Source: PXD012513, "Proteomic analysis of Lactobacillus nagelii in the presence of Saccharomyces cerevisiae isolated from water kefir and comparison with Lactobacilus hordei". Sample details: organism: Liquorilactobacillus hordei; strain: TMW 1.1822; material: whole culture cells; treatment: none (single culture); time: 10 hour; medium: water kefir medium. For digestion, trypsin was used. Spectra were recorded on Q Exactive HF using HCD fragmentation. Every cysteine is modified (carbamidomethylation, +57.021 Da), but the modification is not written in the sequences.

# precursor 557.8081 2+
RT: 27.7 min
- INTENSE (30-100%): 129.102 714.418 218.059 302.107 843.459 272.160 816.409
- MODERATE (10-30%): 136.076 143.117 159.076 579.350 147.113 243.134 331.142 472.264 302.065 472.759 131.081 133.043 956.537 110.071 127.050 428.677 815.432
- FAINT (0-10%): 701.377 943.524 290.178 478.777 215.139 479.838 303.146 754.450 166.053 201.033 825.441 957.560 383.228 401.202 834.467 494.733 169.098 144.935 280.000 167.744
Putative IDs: {"SALEPNEVKK": "fairly confident, 90%"}
Mods: none | Theoretical neutral mass: 1113.6030 Da | Precursor error: -1.2 ppm | Matched intensity: 42% | Bond coverage: 4 of 9 | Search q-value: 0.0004 | Order taken from the database: S1-A2, P5-K9
Labelled peaks: 129.102 = y1-H2O; 714.418 = y6; 843.459 = y7; 272.160 = b3; 159.076 = b2; 147.113 = y1; 131.081 = a2; 956.537 = y8; 478.777 = y8++; 825.441 = y7-H2O; 401.202 = b4